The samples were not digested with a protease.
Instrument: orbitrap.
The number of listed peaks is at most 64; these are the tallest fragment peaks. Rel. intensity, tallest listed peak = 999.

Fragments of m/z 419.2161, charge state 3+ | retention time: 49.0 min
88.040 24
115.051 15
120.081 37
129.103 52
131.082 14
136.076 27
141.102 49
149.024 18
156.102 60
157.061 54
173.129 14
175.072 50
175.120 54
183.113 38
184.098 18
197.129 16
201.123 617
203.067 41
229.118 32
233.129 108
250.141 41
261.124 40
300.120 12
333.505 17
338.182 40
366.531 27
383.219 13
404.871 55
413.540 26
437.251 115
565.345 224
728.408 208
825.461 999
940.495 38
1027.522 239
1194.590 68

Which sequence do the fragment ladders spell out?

For precursor m/z 419.2161 and charge 3+: neutral mass 1254.626 Da.

y ions in order from the C-terminus, measured from water plus a proton (19.018):
y1 175.120: +156.102 = R
y2 338.182: +163.062 = Y
y3 437.251: +99.069 = V
y4 565.345: +128.094 = K
y5 728.408: +163.063 = Y
y6 825.461: +97.053 = P
y7 940.495: +115.034 = D
y8 1027.522: +87.027 = S
How far from the last y ion to MH+? 228.11 = a gap that may be D + L/I, or E + V, or M + P (this step gives no order)

Reading, N- to C-terminus: (228.11 Da)SDPYKVYR (unresolved stretches are given as masses).

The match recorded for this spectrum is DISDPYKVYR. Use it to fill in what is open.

Gap 228.11 -> DI (228.111)
Peptide mass: 1254.624 Da (calculated).

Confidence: very strong, 99%
Peaks accounted for: 825.46 y6, 201.12 a2, 1027.52 y8, 565.35 y4, 728.41 y5, 437.25 y3, 233.13 internal PY-CO, 175.12 y1, 175.07 internal SD-CO, 203.07 internal SD, 338.18 y2, 261.12 internal PY, 940.50 y7, 229.12 b2, 136.08 immonium Y, 413.54 precursor-NH3+++, 88.04 a1, 300.12 internal SDP